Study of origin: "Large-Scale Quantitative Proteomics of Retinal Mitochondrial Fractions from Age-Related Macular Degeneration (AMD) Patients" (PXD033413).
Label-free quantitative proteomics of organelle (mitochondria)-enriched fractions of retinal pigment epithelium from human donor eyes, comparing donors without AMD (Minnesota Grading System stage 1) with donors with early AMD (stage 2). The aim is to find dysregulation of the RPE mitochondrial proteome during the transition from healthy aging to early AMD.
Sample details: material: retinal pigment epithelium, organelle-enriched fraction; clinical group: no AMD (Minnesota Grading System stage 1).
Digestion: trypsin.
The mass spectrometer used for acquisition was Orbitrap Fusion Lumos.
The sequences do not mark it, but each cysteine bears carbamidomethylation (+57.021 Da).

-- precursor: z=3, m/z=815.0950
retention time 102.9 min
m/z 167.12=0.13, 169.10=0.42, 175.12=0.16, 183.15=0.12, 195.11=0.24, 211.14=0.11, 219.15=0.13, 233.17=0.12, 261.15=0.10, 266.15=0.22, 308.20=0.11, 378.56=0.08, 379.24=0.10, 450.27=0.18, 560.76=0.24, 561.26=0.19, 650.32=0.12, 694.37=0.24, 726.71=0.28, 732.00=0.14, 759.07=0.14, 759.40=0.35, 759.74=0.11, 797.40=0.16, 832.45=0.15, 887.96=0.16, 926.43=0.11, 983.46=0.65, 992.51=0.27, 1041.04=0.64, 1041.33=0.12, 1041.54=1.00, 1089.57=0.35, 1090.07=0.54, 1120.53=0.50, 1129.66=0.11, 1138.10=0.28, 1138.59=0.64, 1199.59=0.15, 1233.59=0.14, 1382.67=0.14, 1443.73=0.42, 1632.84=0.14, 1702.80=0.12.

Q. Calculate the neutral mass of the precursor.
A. 2442.263 Da, which is the difference m/z − 1.00728 multiplied by 3.

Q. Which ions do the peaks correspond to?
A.
175.12: y1 +R
650.32: y6
797.40: y7 +F
926.43: y8 +E
983.46: y9 +G
1120.53: y10 +H
560.76: y10++
1233.59: y11 +L
1443.73: y13 +PL
992.51: y19++
1041.04: y20++ +P
1089.57: y21++ +P
726.71: y21+++
1138.10: y22++ +P
759.07: y22+++
169.10: b2 +AP
266.15: b3 +P
167.12: internal PP-CO
183.15: internal PL-CO
195.11: internal PP
211.14: internal PL
308.20: internal PPL
379.24: internal PPLA
450.27: internal PPLAA
1041.54: y20++ iso1
1090.07: y21++ iso1
1138.59: y22++ iso1

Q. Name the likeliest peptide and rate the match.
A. APPPPPLAASTPLLHGEFGSYPAR
How sure: high
Close rivals: none